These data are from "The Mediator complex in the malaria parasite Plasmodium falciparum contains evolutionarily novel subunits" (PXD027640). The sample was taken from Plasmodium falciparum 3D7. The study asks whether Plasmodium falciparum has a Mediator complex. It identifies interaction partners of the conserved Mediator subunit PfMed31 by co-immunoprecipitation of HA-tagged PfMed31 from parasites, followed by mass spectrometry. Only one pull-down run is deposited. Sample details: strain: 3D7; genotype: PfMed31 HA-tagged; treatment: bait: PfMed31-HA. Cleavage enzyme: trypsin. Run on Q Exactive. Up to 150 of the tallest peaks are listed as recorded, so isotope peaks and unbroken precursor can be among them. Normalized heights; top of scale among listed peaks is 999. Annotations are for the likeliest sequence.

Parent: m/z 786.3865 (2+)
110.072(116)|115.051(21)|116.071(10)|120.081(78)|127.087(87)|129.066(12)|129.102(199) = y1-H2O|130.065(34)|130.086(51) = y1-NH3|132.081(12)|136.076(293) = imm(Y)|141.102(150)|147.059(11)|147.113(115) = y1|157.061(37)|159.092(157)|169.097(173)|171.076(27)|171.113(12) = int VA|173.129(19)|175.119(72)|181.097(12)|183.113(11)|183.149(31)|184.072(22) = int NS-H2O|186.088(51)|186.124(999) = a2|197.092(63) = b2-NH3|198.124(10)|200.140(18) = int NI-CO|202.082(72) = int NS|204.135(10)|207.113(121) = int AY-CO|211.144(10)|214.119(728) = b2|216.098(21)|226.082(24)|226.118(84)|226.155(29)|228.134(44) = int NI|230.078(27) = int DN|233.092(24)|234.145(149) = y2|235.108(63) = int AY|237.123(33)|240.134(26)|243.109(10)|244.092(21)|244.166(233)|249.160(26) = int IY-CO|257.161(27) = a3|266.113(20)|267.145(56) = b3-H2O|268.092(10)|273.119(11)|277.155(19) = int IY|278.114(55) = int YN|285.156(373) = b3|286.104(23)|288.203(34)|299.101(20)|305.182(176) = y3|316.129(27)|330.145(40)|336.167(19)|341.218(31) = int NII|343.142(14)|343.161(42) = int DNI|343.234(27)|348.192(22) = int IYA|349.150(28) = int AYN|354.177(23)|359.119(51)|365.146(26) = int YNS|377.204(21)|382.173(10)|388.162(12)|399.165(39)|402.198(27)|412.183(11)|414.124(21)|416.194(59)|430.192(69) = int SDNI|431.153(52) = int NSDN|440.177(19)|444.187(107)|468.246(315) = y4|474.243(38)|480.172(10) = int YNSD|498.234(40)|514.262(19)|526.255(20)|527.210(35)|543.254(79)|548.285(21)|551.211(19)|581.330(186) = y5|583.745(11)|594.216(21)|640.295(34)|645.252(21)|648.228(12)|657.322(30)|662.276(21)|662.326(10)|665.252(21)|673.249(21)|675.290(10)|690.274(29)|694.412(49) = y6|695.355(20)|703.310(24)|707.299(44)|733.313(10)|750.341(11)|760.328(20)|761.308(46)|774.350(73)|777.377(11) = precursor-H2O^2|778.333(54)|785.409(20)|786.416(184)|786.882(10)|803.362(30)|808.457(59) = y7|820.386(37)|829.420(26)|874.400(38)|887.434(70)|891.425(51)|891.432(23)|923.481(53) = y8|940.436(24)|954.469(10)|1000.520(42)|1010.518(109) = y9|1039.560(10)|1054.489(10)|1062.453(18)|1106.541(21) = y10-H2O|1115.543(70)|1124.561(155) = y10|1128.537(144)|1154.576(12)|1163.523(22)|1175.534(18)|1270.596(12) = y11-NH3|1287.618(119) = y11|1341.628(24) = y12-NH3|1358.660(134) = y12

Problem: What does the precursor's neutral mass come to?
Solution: 1570.758 Da. Working: subtract the proton mass 1.00728 from the m/z, then multiply by 2.

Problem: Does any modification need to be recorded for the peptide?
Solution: No reportable modification.

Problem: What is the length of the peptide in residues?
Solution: It contains 14 residues.

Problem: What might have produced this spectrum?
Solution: NVAYNSDNIIYASK, 99%

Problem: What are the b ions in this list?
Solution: b2 and b3.